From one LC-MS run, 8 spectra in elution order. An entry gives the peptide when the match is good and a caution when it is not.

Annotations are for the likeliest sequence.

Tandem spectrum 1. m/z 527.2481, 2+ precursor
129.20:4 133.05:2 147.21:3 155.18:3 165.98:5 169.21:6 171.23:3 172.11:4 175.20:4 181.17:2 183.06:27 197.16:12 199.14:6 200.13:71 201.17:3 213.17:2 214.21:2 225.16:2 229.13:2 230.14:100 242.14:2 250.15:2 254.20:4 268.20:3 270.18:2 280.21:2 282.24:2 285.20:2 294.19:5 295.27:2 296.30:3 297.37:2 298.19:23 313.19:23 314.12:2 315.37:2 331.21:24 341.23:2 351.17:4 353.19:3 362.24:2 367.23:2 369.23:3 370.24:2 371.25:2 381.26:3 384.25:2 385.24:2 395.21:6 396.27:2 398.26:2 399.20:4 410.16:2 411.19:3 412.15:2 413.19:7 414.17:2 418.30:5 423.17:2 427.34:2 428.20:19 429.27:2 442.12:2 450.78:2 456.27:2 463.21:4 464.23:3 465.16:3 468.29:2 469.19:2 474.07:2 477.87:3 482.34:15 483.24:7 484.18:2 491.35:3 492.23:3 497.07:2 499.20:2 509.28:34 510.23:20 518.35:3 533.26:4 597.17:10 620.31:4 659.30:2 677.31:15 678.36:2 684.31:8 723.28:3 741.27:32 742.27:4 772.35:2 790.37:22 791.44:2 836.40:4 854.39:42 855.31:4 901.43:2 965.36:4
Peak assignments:
147.21  y1 +K
294.19  y2 +M[+15.9949]
395.21  y3 +T
482.34  y4 +S
597.17  y5 +N[+0.9840]
684.31  y6 +S
741.27  y7 +G
854.39  y8 +L
428.20  y8(2+)
200.13  b2 +AQ
313.19  b3 +L
129.20  y1-H2O
723.28  y7-H2O
836.40  y8-H2O
183.06  b2-NH3
353.19  b4-NH3
172.11  a2
396.27  y3 iso1
855.31  y8 iso1
Leading candidate: AQLGSN[+0.9840]STM[+15.9949]K, 98%
PTMs: deamidation on N6 and oxidation on M9; Formula: C41H72N12O18S; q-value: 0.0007

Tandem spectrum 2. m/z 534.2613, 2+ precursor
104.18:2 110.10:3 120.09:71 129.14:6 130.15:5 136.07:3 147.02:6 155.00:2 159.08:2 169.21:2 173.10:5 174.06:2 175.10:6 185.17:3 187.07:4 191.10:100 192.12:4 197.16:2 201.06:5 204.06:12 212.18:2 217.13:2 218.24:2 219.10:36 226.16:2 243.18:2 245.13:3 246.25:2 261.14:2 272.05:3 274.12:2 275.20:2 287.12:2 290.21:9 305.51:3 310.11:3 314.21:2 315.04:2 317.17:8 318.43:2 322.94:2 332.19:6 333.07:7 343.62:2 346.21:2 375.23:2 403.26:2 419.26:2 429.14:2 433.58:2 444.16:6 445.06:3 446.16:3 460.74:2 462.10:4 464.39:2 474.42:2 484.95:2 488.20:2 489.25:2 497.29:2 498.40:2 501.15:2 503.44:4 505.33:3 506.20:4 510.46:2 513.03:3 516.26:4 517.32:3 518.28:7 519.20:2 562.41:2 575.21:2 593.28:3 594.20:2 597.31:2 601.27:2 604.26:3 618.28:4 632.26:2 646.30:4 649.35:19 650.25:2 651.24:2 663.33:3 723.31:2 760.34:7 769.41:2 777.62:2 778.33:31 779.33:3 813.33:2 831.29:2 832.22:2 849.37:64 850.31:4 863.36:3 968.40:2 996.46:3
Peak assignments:
147.02  y1 +K
204.06  y2 +G
317.17  y3 +L
649.35  y5 +NW[+31.9898]
778.33  y6 +E
849.37  y7 +A
996.46  y8 +F
219.10  b2 +AF
290.21  b3 +A
419.26  b4 +E
129.14  y1-H2O
187.07  y2-NH3
518.28  y4-NH3
760.34  y6-H2O
201.06  b2-H2O
272.05  b3-H2O
516.26  b5-NH3
191.10  a2
120.09  imm. F
519.20  y4-NH3 iso1
650.25  y5 iso1
779.33  y6 iso1
850.31  y7 iso1
Leading candidate: AFAENW[+31.9898]LGK, 90%
PTMs: dioxidation on W6; Formula: C49H70N12O15; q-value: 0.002

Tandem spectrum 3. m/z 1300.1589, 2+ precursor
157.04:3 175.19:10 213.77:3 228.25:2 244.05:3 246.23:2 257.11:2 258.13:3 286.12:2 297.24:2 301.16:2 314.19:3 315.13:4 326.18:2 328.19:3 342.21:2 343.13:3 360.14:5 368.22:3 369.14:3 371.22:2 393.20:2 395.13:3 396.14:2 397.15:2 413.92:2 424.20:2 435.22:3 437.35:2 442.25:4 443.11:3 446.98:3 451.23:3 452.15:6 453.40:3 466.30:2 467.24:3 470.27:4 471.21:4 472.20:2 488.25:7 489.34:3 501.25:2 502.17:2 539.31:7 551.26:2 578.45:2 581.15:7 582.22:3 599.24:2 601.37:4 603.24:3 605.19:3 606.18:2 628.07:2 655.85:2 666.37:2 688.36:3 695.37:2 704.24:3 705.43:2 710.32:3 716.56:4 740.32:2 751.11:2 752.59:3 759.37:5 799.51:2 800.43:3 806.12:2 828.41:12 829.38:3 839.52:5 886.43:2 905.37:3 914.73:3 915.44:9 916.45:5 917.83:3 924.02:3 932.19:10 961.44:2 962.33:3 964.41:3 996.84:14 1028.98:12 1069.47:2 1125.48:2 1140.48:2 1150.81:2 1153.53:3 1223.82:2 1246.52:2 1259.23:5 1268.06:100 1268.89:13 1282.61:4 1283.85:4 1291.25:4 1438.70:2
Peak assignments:
175.19  y1 +R
246.23  y2 +A
360.14  y3 +N
488.25  y5 +GA
601.37  y6 +L
688.36  y7 +S
759.37  y8 +A
1028.98  y21(2+)
315.13  b3 +VNT
828.41  b7
342.21  y3-H2O
343.13  y3-NH3
470.27  y5-H2O
471.21  y5-NH3
297.24  b3-H2O
397.15  b4-NH3
800.43  a7
1153.53  a12
489.34  y5 iso1
829.38  b7 iso1
Leading candidate: VNTVEERPGGAANVAM[+15.9949]NIASLGANAR as its M+1 isotope, 95%
PTMs: oxidation on M16; Formula: C106H180N36O38S; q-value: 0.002

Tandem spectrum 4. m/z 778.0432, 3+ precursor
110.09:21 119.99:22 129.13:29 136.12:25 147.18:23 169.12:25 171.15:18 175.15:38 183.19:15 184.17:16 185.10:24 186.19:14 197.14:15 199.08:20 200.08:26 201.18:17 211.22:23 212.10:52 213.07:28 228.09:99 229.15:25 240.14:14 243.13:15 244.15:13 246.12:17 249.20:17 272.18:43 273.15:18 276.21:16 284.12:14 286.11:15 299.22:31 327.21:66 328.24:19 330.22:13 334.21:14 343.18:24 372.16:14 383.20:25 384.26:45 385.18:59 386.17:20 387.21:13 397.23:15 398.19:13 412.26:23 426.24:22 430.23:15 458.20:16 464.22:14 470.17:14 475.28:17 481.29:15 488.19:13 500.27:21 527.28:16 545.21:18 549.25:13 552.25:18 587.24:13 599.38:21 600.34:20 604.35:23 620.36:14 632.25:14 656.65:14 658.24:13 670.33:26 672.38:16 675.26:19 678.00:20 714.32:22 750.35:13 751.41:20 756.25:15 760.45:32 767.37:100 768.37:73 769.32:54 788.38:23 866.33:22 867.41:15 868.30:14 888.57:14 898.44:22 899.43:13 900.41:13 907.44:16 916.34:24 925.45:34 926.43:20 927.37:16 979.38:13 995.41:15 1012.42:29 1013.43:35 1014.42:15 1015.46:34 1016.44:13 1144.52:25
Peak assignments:
175.15  y1 +R
272.18  y2 +P
385.18  y3 +I
500.27  y4 +D
599.38  y5 +V
670.33  y6 +A
767.37  y7 +P
384.26  y7(2+)
925.45  y9 +GT
1012.42  y10 +S
678.00  y13(2+) +PNM
228.09  b2 +VQ
327.21  b3 +V
426.24  b4 +V
916.34  b18(2+)
750.35  y7-NH3
200.08  a2
299.22  a3
907.44  y9-H2O or b18-H2O(2+)
386.17  y3 iso1
926.43  y9 iso1
Leading candidate: VQVVMSDM[+15.9949]APNMSGTPAVDIPR as its M+1 isotope, 40%; or VQVVM[+15.9949]SDMAPNMSGTPAVDIPR as its M+1 isotope, 35%; or VQVVMSDMAPNM[+15.9949]SGTPAVDIPR as its M+1 isotope, 20%

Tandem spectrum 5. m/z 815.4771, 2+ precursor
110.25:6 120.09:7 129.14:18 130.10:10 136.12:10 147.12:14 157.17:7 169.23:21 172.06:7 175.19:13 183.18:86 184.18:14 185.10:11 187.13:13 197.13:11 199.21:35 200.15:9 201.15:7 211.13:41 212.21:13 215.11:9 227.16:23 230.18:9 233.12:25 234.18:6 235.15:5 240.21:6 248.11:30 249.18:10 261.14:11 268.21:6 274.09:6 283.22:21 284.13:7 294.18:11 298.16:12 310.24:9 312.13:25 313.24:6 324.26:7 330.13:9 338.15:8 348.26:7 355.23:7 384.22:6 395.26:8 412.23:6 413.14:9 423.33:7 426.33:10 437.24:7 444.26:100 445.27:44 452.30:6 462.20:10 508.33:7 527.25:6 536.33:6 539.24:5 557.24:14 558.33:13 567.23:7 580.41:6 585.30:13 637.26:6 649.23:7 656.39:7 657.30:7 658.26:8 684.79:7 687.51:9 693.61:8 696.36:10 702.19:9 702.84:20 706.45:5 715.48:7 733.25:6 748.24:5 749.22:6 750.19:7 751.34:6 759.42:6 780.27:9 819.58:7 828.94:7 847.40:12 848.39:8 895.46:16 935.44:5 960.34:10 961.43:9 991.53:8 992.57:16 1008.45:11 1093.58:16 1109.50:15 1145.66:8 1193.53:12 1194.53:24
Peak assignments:
147.12  y1 +K
248.11  y2 +T
444.26  y4 +PV
557.24  y5 +I
656.39  y6 +V
819.58  y7 +Y
991.53  y9 +GD
1193.53  y11 +TT
227.16  b2 +IL
324.26  b3 +P
437.24  b4 +I
696.36  b7 +TTG
129.14  y1-H2O
330.13  y3-NH3
539.24  y5-H2O
199.21  a2
136.12  imm. Y
Leading candidate: ILPITTGDYVIPVTK, 99%
PTMs: none; Formula: C77H128N16O22; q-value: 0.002; Cleavage: one end was not made by the enzyme

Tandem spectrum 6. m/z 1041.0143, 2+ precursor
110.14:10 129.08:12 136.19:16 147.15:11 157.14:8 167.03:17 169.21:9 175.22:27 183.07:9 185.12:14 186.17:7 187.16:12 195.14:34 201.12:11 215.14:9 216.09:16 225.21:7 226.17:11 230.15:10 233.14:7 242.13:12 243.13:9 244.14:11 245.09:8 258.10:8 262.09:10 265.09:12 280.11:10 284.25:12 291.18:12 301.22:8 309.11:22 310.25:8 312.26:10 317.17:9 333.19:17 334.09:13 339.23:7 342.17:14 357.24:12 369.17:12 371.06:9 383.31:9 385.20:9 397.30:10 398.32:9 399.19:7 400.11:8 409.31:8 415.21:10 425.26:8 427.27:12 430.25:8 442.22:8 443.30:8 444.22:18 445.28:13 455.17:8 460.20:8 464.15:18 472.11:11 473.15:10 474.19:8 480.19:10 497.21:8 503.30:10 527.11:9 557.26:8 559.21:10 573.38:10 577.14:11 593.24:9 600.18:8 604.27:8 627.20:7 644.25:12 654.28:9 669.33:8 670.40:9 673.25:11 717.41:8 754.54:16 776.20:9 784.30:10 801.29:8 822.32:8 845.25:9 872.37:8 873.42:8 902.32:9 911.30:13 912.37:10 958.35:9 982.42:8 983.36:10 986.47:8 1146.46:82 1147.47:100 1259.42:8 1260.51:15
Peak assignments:
147.15  y1 +K
262.09  y2 +D
333.19  y3 +A
464.15  y4 +M
577.14  y5 +L
911.30  y8 +GNY
982.42  y9 +A
195.14  b2 +GH
309.11  b3 +N
472.11  b4 +Y
559.21  b5 +S
801.29  b7 +LE
872.37  b8 +A
129.08  y1-H2O
244.14  y2-H2O
291.18  b3-H2O
455.17  b4-NH3
654.28  b6-H2O
784.30  b7-NH3
167.03  a2
444.22  a4
644.25  a6
110.14  imm. H
136.19  imm. Y
Leading candidate: GHNYSLEALLAGNYLMADK as its M+1 isotope, 99%
PTMs: none; Formula: C92H142N24O29S; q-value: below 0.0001

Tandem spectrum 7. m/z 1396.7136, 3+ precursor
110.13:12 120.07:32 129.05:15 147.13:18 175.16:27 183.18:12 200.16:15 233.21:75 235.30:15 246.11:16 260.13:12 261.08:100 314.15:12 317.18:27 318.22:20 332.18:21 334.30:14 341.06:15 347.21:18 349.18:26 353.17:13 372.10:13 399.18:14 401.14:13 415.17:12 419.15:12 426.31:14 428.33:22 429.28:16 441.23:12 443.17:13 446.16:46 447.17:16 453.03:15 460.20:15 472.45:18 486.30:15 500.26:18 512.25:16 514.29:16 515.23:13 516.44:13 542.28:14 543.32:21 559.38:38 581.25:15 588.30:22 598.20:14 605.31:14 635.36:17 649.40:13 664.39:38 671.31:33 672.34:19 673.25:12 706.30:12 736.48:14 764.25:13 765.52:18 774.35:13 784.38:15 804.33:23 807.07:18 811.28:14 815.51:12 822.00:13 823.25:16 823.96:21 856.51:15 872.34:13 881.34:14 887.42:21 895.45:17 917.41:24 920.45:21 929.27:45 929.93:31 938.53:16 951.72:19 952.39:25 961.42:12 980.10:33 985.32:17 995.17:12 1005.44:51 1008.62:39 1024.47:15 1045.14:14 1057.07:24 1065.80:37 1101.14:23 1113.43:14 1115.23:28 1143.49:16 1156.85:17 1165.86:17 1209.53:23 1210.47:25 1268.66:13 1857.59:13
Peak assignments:
147.13  y1 +K
246.11  y2 +V
317.18  y3 +A
446.16  y4 +E
559.38  y5 +I
672.34  y6 +L
887.42  y8 +NT
1024.47  y9 +H
1209.53  y12 +GGA
605.31  y12(2+)
706.30  y14(2+) +SD
929.27  y18(2+)
980.10  y19(2+) +T
1143.49  y22(2+) +LNV
261.08  b2 +LF
332.18  b3 +A
460.20  b4 +Q
588.30  b6 +GA
917.41  b9 +TLD
1268.66  b12 +LTH
895.45  b17(2+)
1008.62  b19(2+) +IL
1065.80  b20(2+) +N
1115.23  b21(2+) +V
1165.86  b22(2+) +T
1101.14  b32(3+)
129.05  y1-H2O
542.28  y5-NH3
314.15  b3-H2O
443.17  b4-NH3
671.31  b7-H2O
784.38  b8-H2O
233.21  a2
774.35  a8
110.13  imm. H
120.07  imm. F
447.17  y4 iso1
Leading candidate: LFAQGATLDLTHPHVMGILNVTPDSFSDGGAHNTLIEAVK as its M+1 isotope, 98%
PTMs: none; Formula: C186H292N50O58S; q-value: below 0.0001

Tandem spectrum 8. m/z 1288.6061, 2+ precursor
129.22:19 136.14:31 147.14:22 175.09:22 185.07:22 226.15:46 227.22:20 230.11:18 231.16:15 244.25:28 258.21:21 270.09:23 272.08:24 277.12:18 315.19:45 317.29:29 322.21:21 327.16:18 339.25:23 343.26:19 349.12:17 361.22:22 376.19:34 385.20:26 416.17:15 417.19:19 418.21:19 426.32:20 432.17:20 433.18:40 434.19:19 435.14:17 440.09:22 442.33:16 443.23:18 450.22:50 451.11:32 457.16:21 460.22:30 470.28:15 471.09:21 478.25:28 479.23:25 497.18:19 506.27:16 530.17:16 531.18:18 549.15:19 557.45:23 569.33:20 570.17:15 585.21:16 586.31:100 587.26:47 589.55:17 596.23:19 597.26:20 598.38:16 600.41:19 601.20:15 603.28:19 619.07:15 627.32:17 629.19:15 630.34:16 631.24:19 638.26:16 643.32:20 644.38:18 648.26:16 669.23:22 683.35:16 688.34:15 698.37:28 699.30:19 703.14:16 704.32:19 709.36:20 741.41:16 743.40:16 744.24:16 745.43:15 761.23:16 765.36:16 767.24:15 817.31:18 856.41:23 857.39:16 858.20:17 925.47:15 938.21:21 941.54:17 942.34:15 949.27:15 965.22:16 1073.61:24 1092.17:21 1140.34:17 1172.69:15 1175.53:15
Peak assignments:
175.09  y1 +R
272.08  y2 +P
385.20  y3 +I
627.32  y5 +LE
698.37  y6 +A
1073.61  y9 +EMD
1172.69  y10 +V
349.12  b3 +FSN
478.25  b4 +E
549.15  b5 +A
648.26  b6 +V
949.27  b9 +ADD
460.22  b4-H2O
531.18  b5-H2O
630.34  b6-H2O
631.24  b6-NH3
817.31  b8-NH3
450.22  a4
Leading candidate: FSNEAVADDAVFHVEMDALEIPR as its M+1 isotope, 75%

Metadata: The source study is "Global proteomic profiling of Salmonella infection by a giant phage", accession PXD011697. The origin of the sample is Salmonella phage SPN3US. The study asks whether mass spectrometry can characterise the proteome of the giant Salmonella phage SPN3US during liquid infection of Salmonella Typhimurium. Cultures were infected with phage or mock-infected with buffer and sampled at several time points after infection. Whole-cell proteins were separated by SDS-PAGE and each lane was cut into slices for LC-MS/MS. Cleaved with trypsin. The instrument in this experiment was Orbitrap Fusion Lumos. The fragment scans are low resolution (about ±0.5 m/z).